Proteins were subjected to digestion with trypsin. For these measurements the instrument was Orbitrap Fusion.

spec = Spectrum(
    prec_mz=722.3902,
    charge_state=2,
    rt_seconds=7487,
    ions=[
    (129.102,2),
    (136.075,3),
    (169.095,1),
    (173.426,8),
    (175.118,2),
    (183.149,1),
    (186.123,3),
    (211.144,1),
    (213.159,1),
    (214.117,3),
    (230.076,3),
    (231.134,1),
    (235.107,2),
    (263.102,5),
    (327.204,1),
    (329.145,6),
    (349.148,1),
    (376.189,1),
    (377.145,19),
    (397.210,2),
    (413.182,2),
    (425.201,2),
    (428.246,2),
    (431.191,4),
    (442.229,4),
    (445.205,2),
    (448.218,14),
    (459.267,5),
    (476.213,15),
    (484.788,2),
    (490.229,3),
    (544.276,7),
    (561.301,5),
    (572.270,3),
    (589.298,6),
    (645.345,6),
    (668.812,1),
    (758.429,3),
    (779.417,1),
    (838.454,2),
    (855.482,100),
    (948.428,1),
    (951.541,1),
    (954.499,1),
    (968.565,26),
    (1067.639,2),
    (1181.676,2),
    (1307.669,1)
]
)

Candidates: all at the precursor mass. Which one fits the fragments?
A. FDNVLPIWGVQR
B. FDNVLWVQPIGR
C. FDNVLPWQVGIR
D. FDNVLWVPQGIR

A
The matched b and y ions number 14 for A, 11 for B, 12 for C and 11 for D.

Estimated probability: 99%
Peak assignments:
175.118: y(1)
183.149: int(LP-CO)
186.123: int(NV-CO)
211.144: int(LP)
213.159: int(VL)
214.117: int(NV)
230.076: int(DN)
235.107: a(2)
263.102: b(2)
327.204: int(NVL)
329.145: int(DNV)
349.148: a(3)
377.145: b(3)
428.246: y(7)++
442.229: int(DNVL)
448.218: a(4)
459.267: y(4)
476.213: b(4)
484.788: y(8)++
561.301: a(5)
572.270: b(5)-NH3
589.298: b(5)
645.345: y(5)
758.429: y(6)
838.454: y(7)-NH3
855.482: y(7)
951.541: y(8)-NH3
968.565: y(8)
1067.639: y(9)
1181.676: y(10)